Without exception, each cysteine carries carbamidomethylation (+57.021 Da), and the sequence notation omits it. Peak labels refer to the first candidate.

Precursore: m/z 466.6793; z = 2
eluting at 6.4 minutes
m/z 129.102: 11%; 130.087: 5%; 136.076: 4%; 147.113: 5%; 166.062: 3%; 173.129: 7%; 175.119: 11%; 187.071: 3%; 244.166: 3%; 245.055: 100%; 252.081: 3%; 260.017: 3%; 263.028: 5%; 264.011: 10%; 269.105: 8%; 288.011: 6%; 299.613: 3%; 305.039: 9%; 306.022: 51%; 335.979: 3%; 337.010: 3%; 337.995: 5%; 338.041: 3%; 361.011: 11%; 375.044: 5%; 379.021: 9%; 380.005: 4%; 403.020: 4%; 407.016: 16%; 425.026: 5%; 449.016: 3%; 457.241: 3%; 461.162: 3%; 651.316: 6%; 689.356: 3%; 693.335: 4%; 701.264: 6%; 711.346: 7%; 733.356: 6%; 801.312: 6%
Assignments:
- 801.312: y6
- 269.105: b2 +MH
- 187.071: y2-NH3
- 136.076: immonium Y
Peptide: MHYCHAN
Match probability: 35%
Not ruled out: none close
Observed mass: 931.344 Da

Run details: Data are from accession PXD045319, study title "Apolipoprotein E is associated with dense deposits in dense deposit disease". Origin (species): Homo sapiens. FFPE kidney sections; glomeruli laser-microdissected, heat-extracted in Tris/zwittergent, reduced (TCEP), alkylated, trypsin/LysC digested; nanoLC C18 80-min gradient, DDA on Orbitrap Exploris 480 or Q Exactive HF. Conditions of this sample: material: laser-microdissected glomeruli (FFPE kidney biopsy). Cleavage enzyme: trypsin.